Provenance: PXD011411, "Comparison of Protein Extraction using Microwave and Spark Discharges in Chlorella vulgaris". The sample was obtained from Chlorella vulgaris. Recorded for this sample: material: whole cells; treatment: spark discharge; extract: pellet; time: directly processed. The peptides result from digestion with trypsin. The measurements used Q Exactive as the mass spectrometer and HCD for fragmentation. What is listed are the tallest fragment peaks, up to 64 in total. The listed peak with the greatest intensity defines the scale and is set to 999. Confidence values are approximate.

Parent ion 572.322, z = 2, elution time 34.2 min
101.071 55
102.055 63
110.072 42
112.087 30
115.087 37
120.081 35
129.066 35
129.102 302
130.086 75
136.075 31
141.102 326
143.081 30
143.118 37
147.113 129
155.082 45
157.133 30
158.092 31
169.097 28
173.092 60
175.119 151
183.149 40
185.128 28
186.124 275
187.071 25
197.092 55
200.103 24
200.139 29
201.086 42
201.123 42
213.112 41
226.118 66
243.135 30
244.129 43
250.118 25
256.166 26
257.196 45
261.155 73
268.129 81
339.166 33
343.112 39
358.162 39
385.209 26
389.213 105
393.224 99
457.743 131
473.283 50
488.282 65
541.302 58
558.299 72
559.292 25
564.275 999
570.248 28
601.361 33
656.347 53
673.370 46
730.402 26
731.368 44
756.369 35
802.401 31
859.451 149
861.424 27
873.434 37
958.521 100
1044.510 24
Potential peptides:
* [+57.0215]-KVEEIVGANK (high, 85%)
Molecular formula: C49H86N14O17
Matched intensity: 31%
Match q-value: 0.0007
Residues whose order the peaks leave open: G7-A8
Peak annotations: 102.055 = imm(E); 129.102 = y1-H2O; 130.086 = y1-NH3; 147.113 = y1; 186.124 = b1; 244.129 = y2-NH3; 257.196 = a2; 261.155 = y2; 358.162 = int(VEE); 389.213 = y4; 488.282 = y5; 601.361 = y6; 730.402 = y7; 859.451 = y8; 958.521 = y9